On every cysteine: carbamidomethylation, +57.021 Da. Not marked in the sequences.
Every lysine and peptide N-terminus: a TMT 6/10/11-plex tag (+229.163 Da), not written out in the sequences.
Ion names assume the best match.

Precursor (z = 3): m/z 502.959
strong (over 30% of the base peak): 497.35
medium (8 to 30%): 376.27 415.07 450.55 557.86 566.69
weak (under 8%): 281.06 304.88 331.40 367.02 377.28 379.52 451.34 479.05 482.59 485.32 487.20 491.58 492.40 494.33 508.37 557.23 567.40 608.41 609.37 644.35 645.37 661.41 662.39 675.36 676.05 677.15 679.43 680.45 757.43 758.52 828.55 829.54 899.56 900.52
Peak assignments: 376.27 is y1 +K, 608.41 is y3 +TM, 304.88 is y3++, 644.35 is b4, 757.43 is b5 +L, 415.07 is b6++ +A, 450.55 is b7++ +A, 566.69 is b9++ +TM, 497.35 is precursor-H2O+++, 377.28 is y1 M+1
Peptide: GDEILAATMK [99%]
PTMs: only the fixed ones; Matched intensity: 65%; Taxon: Homo sapiens; Measured neutral mass: 1505.855 Da; Order not shown by the fragments: G1-I4, T8-M9

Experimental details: This sample is of Homo sapiens origin. Recorded for this sample: run type: fraction series; strain: Jurkat; material: cells; health: T-cell acute lymphoblastic leukemia cell line; time: 4 hours; tmt channels: vehicle (DMSO) x3, ALV1 1 µM, ALV2 1 µM; fraction: 10. For digestion, trypsin was used. Fragment spectra were generated by CID and measured on Orbitrap Fusion Lumos. The fragment scans are low resolution (about ±0.5 m/z).